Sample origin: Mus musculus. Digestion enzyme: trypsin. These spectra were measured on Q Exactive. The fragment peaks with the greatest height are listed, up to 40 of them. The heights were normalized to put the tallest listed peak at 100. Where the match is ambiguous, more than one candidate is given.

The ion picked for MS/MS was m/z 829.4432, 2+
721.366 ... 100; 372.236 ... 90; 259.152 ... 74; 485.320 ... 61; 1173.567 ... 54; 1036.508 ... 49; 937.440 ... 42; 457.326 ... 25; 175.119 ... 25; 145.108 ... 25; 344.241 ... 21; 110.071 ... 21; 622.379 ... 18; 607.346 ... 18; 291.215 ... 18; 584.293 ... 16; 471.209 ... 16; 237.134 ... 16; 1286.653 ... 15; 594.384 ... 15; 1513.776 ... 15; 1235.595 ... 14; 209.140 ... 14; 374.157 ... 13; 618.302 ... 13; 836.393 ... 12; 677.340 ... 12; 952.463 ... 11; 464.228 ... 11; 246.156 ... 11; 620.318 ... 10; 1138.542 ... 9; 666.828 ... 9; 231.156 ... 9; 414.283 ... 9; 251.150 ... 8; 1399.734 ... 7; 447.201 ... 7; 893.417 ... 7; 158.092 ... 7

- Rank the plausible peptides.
  [iTRAQ4plex]-NLLHVTDTGVGMTR
ID confidence: 0.99

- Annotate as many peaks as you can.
  * 110.071 = immonium H
* 145.108 = cleaved tag
* 158.092 = y1-NH3
* 175.119 = y1
* 209.140 = internal HV-CO
* 231.156 = a1
* 237.134 = internal HV
* 251.150 = internal LH
* 259.152 = b1
* 344.241 = a2
* 372.236 = b2
* 447.201 = y4-NH3
* 457.326 = a3
* 464.228 = y4
* 485.320 = b3
* 594.384 = a4
* 620.318 = y6
* 622.379 = b4
* 721.366 = y7
* 836.393 = y8
* 937.440 = y9
* 1036.508 = y10
* 1173.567 = y11
* 1286.653 = y12
* 1399.734 = y13

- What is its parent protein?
  Endoplasmin (Hsp90b1, P08113), residues 143 to 156.

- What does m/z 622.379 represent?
  Ion: b4. m/z: 622.379. Corresponds to the first 4 residues (NLLH), charge 1+.

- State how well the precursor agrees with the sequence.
  theoretical_mz=829.4442; error=-1.3 ppm.

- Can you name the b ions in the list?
  b1, b2, b3 and b4.